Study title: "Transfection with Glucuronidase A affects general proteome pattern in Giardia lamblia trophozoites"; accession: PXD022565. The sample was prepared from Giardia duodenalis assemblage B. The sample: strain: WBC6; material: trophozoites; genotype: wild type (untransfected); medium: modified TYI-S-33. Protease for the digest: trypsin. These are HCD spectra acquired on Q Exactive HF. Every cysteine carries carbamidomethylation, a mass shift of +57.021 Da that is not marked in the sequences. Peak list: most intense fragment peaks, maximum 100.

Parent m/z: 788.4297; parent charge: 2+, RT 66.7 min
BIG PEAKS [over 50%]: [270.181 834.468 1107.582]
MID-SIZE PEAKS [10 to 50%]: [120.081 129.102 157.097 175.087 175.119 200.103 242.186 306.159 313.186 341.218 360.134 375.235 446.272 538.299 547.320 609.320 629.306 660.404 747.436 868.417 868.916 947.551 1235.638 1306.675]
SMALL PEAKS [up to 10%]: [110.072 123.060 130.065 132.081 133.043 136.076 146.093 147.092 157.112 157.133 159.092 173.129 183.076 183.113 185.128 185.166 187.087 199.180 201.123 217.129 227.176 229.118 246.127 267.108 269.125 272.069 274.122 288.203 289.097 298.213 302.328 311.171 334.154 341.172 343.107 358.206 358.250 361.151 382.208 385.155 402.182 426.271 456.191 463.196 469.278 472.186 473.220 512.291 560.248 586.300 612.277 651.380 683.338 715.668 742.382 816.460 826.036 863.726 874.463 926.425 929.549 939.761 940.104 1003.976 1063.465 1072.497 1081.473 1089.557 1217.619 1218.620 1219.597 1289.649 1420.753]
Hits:
  (carb)-LIAQCISSITASLR | 0.90
Mods: carbamylation on the N-terminus; Monoisotopic mass: 1574.8450 Da; Share of listed intensity explained: 73%; Cleavages seen: 13 of 13; Taxon: Giardia duodenalis; Precursor neutral mass: 1574.845 Da; Residues whose order the peaks leave open: none
Assignments: a1 (129.102), imm C(cam) (133.043), b1 (157.097), int(IA-CO) (157.133), int(IS-CO) (173.129), y1 (175.119), int(IS-H2O) (183.113), int(IA) (185.128), int(AQ) (200.103), int(IS) (201.123), a2 (242.186), int(CI-CO) (246.127), b2 (270.181), int(CI) (274.122), y2 (288.203), int(QC) (289.097), int(IAQ) (313.186), b3 (341.218), y3-NH3 (358.206), int(AQC) (360.134), int(CIS) (361.151), y3 (375.235), int(QCI) (402.182), y4 (446.272), b4 (469.278), int(IAQC) (473.220), y5 (547.320), y11-H2O^2+ (609.320), b5-NH3 (612.277), b5 (629.306), y6 (660.404), y7 (747.436), y8-H2O (816.460), y8 (834.468), y9-H2O (929.549), y9 (947.551), y10 (1107.582), y11-H2O (1217.619), y11-NH3 (1218.620), y11 (1235.638), y12-NH3 (1289.649), y12 (1306.675)